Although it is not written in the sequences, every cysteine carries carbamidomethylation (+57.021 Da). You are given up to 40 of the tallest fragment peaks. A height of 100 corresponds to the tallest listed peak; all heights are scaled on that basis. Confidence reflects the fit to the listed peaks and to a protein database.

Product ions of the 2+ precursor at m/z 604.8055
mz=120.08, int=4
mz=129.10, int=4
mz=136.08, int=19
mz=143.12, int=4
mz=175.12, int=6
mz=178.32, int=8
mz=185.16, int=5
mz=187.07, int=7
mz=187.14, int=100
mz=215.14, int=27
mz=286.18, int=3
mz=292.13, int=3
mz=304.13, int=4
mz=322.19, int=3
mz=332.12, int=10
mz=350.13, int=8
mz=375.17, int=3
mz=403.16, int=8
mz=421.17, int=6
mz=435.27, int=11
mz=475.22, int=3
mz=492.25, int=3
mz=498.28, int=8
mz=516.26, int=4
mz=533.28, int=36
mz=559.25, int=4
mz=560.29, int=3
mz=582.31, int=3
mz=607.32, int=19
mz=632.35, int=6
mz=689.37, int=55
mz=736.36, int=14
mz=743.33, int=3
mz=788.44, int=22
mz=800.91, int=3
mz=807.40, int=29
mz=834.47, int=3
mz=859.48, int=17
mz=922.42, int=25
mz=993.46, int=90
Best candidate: EGYAVGVPFGGR
Probability correct: 99%
Elemental formula: C55H81N15O16 | Calculated mass: 1207.5986 Da | Cleavages seen: 7 of 11 | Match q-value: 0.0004 | Precursor neutral mass: 1207.596 Da
Identified fragments: 689.37 (y7), 533.28 (y5), 788.44 (y8), 136.08 (immonium Y), 859.48 (y9), 332.12 (b3-H2O), 350.13 (b3), 403.16 (b4-H2O), 187.07 (b2), 632.35 (y6), 175.12 (y1), 421.17 (b4), 120.08 (immonium F), 559.25 (b6-H2O), 516.26 (y5-NH3), 292.13 (int. GYA)
Further peaks fit a co-eluting peptide: TIADAEGDIFR, 2+, precursor 604.30. Ions: 215.14 (b2), 286.18 (b3), 322.19 (y2), 435.27 (y3), 607.32 (y5), 736.36 (y6), 807.40 (y7), 922.42 (y8), 993.46 (y9)

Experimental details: Sample conditions: organism: Homo sapiens; method: Orbitrap Fusion Lumos, trypsin digest, EThcD. Digestion protease: trypsin. Ion dissociation was performed by HCD.